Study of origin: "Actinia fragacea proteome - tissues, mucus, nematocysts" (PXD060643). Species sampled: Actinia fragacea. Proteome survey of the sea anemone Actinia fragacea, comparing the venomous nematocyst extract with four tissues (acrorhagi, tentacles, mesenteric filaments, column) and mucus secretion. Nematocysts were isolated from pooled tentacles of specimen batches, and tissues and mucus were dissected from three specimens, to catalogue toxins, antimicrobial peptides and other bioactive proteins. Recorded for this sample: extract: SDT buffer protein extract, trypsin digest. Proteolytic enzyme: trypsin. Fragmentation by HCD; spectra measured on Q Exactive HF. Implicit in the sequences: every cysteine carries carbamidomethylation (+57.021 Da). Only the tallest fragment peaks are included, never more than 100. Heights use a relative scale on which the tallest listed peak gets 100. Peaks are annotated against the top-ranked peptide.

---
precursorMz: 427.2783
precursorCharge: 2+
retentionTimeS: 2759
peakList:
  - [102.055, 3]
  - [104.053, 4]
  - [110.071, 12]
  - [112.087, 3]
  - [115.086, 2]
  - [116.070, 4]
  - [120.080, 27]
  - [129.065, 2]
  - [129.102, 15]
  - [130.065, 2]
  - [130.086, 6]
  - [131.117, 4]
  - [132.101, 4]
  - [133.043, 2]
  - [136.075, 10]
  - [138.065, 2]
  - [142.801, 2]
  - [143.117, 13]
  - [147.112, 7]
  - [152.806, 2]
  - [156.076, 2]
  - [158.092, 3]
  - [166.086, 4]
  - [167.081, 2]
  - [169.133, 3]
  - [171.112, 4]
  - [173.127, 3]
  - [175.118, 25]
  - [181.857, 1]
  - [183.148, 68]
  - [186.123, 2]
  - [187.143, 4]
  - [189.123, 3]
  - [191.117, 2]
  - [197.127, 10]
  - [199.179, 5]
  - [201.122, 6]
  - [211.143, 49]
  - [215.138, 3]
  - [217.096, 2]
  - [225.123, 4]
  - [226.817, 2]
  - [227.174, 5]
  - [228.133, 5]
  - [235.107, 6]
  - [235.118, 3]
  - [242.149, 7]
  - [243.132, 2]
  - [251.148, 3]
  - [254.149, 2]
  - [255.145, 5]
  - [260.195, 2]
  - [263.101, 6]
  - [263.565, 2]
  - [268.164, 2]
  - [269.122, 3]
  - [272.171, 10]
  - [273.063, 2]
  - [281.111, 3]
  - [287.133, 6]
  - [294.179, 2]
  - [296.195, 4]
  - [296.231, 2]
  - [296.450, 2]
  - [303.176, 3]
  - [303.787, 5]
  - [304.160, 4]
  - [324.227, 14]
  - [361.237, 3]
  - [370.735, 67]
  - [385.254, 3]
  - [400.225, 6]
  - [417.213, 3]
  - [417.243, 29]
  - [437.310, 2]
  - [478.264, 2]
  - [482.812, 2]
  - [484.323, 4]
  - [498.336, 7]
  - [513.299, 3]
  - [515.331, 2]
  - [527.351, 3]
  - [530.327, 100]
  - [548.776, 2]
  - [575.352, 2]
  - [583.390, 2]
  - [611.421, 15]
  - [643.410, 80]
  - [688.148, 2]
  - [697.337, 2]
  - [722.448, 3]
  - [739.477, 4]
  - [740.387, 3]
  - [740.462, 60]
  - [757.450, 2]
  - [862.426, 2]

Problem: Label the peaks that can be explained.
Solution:
175.118,y_1
304.160,y_2
417.243,y_3
530.327,y_4
643.410,y_5
740.462,y_6
370.735,y_6 2+
211.143,b_2
324.227,b_3
437.310,b_4
158.092,y_1-NH3
287.133,y_2-NH3
513.299,y_4-NH3
722.448,y_6-H2O
183.148,a_2
296.231,a_3
199.179,internal LL-CO
215.138,internal LE-CO
225.123,internal LE-H2O
227.174,internal LL
243.132,internal LE
102.055,imm(E)
112.087,imm(R-NH3)

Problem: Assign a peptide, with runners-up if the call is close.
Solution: IPLLLER
Confidence: 0.99

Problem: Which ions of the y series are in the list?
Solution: y1, y2, y3, y4, y5 and y6.

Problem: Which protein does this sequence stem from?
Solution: Long-chain-fatty-acid--CoA ligase (LOC116286490, A0A6P8H8X4, Actinia tenebrosa), residues 194 to 200.

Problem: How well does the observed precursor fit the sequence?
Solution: Compared with the calculated m/z (427.2789), the error amounts to -1.5 ppm.

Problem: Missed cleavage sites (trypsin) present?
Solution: None.